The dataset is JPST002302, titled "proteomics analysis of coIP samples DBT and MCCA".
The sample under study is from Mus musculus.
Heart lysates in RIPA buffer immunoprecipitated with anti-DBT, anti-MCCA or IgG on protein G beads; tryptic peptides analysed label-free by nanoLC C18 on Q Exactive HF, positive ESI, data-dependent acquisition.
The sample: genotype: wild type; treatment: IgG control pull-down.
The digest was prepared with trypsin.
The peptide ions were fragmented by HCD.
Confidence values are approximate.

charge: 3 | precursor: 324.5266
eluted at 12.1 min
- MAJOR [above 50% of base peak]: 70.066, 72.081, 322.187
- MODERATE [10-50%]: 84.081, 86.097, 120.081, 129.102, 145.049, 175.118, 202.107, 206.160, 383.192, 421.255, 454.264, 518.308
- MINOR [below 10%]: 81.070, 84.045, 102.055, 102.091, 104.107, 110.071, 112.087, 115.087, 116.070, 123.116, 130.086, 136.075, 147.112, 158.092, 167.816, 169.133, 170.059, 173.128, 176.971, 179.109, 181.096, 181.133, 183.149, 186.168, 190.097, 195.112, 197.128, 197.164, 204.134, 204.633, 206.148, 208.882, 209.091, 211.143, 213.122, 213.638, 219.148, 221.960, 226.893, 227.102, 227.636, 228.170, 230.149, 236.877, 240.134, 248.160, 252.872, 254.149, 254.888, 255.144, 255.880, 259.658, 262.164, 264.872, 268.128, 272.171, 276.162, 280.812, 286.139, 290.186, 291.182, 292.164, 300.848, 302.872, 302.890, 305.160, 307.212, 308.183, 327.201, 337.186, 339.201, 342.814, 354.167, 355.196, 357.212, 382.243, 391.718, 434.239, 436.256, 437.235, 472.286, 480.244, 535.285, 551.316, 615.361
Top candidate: VKEPPVFR (0.98)
Elemental formula: C46H74N12O11
Theoretical neutral mass: 970.5600 Da
Precursor mass error: -2.1 ppm
Cleavages seen: 6 of 7
Protein match: Titin (Ttn, A2ASS6)
Organism: Mus musculus
Observed mass: 970.558 Da
Stretches of unproven order: V1-K2
Assignments: y1 (175.118) | y2 (322.187) | y3 (421.255) | y4 (518.308) | y4^2 (259.658) | y5 (615.361) | y5^2 (308.183) | b2 (228.170) | b3 (357.212) | b3^2 (179.109) | b4 (454.264) | b4^2 (227.636) | b5 (551.316) | b5^2 (276.162) | y1-NH3 (158.092) | y2-NH3 (305.160) | b2-NH3 (211.143) | b3-H2O (339.201) | b4-H2O (436.256) | b4-NH3 (437.235) | int PV-CO (169.133) | int PP (195.112) | int PV (197.128) | int EP-H2O (209.091) | int EP (227.102) | int KEP-H2O (337.186) | int KEP (355.196) | P immonium (70.066) | V immonium (72.081) | E-H2O immonium (84.045) | K-NH3 immonium (84.081) | E immonium (102.055) | R-NH3 immonium (112.087) | F immonium (120.081)